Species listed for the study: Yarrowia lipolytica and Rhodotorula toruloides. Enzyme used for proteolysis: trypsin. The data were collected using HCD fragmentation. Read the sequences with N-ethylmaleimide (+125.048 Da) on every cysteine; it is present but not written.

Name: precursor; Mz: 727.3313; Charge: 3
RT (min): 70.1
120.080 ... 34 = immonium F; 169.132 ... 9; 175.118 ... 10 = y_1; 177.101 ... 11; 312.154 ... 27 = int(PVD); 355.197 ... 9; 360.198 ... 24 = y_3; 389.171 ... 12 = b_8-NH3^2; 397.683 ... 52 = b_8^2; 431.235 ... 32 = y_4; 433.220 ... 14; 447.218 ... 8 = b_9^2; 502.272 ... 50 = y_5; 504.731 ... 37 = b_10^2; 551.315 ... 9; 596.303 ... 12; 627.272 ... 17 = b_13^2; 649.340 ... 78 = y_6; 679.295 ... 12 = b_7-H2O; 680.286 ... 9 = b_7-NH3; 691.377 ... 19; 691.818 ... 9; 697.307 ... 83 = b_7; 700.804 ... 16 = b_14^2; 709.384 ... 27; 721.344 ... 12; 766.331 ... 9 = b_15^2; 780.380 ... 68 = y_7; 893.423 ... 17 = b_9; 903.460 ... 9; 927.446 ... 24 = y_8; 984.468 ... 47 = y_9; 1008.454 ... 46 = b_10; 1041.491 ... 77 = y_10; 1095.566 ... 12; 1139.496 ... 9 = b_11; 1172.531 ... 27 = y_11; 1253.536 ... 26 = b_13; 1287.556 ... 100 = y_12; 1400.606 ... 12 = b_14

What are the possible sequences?
MLHGGSNPVDMGGFMFAAGQR - confident